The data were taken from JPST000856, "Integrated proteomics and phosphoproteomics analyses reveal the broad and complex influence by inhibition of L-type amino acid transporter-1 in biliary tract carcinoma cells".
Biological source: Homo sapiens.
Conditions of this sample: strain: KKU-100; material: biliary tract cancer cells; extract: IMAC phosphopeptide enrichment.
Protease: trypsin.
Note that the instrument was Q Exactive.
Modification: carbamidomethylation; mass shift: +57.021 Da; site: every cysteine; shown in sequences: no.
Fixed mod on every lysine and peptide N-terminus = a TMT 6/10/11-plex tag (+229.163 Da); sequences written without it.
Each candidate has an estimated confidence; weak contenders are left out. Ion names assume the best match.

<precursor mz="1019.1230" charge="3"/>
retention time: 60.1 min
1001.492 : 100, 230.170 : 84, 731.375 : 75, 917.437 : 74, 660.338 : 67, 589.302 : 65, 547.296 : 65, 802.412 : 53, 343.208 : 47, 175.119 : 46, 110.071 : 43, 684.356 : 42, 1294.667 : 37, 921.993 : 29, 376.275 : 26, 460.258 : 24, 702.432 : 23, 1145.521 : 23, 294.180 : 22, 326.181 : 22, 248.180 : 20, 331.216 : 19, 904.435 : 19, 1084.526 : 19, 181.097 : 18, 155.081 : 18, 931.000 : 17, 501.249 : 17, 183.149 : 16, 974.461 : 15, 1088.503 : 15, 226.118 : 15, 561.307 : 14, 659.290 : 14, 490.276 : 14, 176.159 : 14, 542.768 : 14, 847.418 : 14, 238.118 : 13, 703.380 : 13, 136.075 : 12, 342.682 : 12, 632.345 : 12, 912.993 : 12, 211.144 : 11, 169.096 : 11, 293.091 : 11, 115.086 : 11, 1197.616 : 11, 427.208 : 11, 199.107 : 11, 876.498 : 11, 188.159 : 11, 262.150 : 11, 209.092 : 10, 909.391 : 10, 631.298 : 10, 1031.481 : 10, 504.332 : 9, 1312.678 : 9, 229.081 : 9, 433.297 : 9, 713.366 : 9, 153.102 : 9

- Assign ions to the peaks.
  175.119 -> y1+ | 343.208 -> y3+ | 490.276 -> y4+ | 547.296 -> y5+ | 684.356 -> y6+ | 342.682 -> y6++ | 847.418 -> y7+ | 904.435 -> y8+ | 1001.492 -> y9+ | 501.249 -> y9++ | 331.216 -> b1+ | 460.258 -> b2+ | 589.302 -> b3+ | 660.338 -> b4+ | 731.375 -> b5+ | 802.412 -> b6+ | 917.437 -> b7+ | 974.461 -> b8+ | 1031.481 -> b9+ | 1088.503 -> b10+ | 1145.521 -> b11+ | 326.181 -> y3-NH3+ | 1084.526 -> y10-H3PO4+ | 542.768 -> y10-H3PO4++ | 1197.616 -> y11-H3PO4+ | 1294.667 -> y12-H3PO4+ | 713.366 -> b5-H2O+ | 561.307 -> a3+ | 632.345 -> a4+ | 703.380 -> a5+ | 155.081 -> internal PG | 169.096 -> internal PA | 183.149 -> internal PL-CO | 211.144 -> internal PL | 659.290 -> internal PGYHGF | 110.071 -> imm(H) | 136.075 -> imm(Y) | 230.170 -> whole tag

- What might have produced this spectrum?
  1. TEEAAADGGGGM[Oxidation]QNEPLT[Phospho]PGYHGFPAR | very strong

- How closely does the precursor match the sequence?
  By calculation the m/z is 1019.1200, which means an error of +2.9 ppm.

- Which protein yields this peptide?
  Isoform 6 of RNA binding protein fox-1 homolog 2 (RBFOX2, O43251-6), residues 50 to 76.

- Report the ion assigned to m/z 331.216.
  m/z: 331.216 | Ion: b1+ | Description: the first residue (T), charge 1+

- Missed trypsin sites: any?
  Missed cleavages: none.